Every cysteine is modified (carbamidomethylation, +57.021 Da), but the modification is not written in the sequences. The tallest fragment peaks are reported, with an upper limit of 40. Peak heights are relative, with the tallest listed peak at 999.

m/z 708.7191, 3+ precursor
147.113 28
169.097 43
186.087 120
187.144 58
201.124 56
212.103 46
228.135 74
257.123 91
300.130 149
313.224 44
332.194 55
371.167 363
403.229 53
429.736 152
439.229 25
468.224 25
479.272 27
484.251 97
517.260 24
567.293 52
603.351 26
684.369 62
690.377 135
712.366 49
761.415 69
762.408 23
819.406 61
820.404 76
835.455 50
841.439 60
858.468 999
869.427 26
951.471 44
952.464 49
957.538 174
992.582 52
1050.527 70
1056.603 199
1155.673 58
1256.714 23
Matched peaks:
147.113: y(1)
332.194: y(3)
403.229: y(4)
603.351: y(6)
690.377: y(7)
761.415: y(8)
858.468: y(9)
429.736: y(9)(2+)
957.538: y(10)
479.272: y(10)(2+)
1056.603: y(11)
1155.673: y(12)
1256.714: y(13)
186.087: b(2)
300.130: b(3)
371.167: b(4)
484.251: b(5)
201.124: y(2)-NH3
841.439: y(9)-NH3
951.471: b(9)-H2O
1050.527: b(10)-H2O
169.097: internal-PA
257.123: internal-QQ
Candidates:
* (+43.01)-AANAIQQQTVVVPASSLANAK 0.99
Formula: C90H154N28O31
Monoisotopic mass: 2123.1335 Da
Taxon: Homo sapiens
Measured neutral mass: 2123.135 Da

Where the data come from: Source species: Homo sapiens. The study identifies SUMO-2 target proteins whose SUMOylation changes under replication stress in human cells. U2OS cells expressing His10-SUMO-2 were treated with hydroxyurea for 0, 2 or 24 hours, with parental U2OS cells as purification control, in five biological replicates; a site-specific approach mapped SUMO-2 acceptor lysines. Experimental condition: strain: U2OS; treatment: hydroxyurea; time: 2 h; extract: His10-SUMO-2 conjugate purification (denaturing). Digestion of the proteins employed trypsin. These are HCD spectra.